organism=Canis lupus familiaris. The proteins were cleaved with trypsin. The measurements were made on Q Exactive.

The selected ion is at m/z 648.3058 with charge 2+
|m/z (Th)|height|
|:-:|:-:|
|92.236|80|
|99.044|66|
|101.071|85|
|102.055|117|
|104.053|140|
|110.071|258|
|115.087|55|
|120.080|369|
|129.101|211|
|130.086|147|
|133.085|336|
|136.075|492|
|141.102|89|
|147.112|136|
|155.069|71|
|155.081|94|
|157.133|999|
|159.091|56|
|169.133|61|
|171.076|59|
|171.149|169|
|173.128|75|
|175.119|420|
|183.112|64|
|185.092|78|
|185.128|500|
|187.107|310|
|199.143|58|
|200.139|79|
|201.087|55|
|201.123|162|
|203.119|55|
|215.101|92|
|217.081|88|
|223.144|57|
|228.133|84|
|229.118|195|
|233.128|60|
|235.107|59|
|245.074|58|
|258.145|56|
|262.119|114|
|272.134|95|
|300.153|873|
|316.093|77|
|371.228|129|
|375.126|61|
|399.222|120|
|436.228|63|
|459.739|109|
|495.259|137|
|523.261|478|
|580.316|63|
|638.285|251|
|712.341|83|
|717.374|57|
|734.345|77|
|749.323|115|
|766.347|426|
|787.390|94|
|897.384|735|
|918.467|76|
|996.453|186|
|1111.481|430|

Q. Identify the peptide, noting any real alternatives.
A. ALDVMQDSFNR
Reliability: firm

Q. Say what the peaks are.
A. 101.071 [Imm-Q], 104.053 [Imm-M], 120.080 [Imm-F], 157.133 [a2], 175.119 [y1], 185.128 [b2], 187.107 [internal DV-CO], 201.123 [internal LD-CO], 215.101 [internal DV], 229.118 [internal LD], 235.107 [internal SF], 262.119 [internal FN], 272.134 [y2-NH3], 300.153 [b3], 371.228 [a4], 399.222 [b4], 436.228 [y3], 523.261 [y4], 638.285 [y5], 749.323 [y6-NH3], 766.347 [y6], 897.384 [y7], 996.453 [y8], 1111.481 [y9]

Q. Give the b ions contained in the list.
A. b2, b3 and b4.

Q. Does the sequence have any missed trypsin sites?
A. Count: 0.

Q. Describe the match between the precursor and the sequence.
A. Error -0.4 ppm vs. calculated m/z 648.3061.

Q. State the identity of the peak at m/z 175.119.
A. Peak m/z 175.119 -> y1: the last residue (R), charge 1+.